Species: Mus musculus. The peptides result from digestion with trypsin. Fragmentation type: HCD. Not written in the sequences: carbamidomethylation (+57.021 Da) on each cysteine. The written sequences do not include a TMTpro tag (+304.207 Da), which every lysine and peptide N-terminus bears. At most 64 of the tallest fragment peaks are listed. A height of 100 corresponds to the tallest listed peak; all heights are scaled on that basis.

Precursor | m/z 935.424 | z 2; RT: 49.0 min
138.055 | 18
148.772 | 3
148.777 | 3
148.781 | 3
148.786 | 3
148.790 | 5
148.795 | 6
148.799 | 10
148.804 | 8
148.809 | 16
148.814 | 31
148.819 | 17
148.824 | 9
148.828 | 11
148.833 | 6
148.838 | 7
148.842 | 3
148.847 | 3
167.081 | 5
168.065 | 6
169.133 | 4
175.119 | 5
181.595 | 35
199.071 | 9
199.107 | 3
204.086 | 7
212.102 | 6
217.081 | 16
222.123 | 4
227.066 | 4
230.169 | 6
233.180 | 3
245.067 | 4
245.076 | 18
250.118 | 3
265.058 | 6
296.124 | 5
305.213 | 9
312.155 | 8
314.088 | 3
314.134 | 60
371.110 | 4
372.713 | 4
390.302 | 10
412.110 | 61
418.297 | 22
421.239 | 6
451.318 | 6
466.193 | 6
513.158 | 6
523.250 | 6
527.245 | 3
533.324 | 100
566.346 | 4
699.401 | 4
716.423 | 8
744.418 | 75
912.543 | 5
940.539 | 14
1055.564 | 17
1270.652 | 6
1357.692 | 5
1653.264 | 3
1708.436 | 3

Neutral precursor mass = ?
Neutral mass: 1868.833 Da; formula: (m/z − 1.00728) × 2.

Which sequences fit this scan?
IDPNPVDSQSTPS(ph)E, secure, 99%

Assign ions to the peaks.
199.11: int(TP); 212.10: int(PN); 217.08: y2-H3PO4; 265.06: int(PS(ph)); 305.21: cleaved tag; 312.16: int(PVD); 314.13: y3-H3PO4; 390.30: a1; 412.11: y3; 418.30: b1; 513.16: y4; 523.25: int(PNPVD); 527.25: int(PVDSQ); 533.32: b2; 716.42: a4; 744.42: b4; 912.54: a6; 940.54: b6; 1055.56: b7; 1270.65: b9; 1357.69: b10

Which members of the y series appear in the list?
y3 and y4.

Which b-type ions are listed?
b1, b2, b4, b6, b7, b9 and b10.

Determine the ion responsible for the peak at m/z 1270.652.
For m/z 1270.652, the assignment is b9: the first 9 residues (IDPNPVDSQ), charge 1+.